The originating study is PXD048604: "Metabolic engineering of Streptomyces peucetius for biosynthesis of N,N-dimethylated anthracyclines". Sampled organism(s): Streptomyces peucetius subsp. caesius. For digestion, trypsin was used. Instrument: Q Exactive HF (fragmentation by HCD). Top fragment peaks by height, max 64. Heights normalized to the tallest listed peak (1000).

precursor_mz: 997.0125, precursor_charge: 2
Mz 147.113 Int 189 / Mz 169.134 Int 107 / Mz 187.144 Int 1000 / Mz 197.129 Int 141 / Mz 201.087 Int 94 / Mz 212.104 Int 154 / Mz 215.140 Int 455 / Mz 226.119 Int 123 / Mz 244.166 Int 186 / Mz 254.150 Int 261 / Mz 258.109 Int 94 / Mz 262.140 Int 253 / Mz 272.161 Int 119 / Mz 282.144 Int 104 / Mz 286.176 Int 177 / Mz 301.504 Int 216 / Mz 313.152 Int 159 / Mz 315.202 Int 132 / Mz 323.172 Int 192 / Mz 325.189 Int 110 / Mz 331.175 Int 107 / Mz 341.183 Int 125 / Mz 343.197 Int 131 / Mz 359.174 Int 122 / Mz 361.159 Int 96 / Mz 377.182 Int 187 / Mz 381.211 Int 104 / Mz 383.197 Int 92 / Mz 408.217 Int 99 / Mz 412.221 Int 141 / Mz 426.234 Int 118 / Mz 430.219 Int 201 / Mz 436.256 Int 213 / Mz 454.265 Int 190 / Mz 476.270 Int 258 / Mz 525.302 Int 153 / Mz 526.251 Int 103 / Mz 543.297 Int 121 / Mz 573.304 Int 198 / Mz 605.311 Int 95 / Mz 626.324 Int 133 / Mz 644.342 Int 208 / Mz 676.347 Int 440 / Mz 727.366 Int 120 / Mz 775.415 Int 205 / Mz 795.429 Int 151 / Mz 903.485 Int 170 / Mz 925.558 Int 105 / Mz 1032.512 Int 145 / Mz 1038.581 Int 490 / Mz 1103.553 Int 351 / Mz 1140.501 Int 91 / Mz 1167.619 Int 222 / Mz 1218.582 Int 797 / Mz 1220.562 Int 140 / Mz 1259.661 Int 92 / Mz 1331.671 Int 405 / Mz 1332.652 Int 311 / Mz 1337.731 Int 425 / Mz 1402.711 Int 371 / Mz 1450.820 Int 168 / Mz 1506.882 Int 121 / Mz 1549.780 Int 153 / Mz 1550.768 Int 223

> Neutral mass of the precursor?
Result 1992.010 Da; calc: (m/z − 1.00728) × 2.

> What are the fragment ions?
{"y1": 147.11, "y2": 262.14, "y4": 476.27, "y5": 605.31, "y6": 676.35, "y7": 775.42, "y8": 903.49, "y9": 1032.51, "y10": 1103.55, "y12": 1331.67, "y13": 1402.71, "y14": 1549.78, "b2": 215.14, "b3": 286.18, "b4": 343.20, "b12": 1218.58, "b2-H2O": 197.13, "b4-H2O": 325.19, "b5-H2O": 426.23, "b6-H2O": 573.30, "b7-H2O": 644.34, "a2": 187.14, "a4": 315.20, "internal AE": 201.09, "internal EQ": 258.11, "internal AGTF": 377.18}

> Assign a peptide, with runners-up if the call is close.
#1 TLAGTFAIDAEQVAETIDK (near certain, 99%)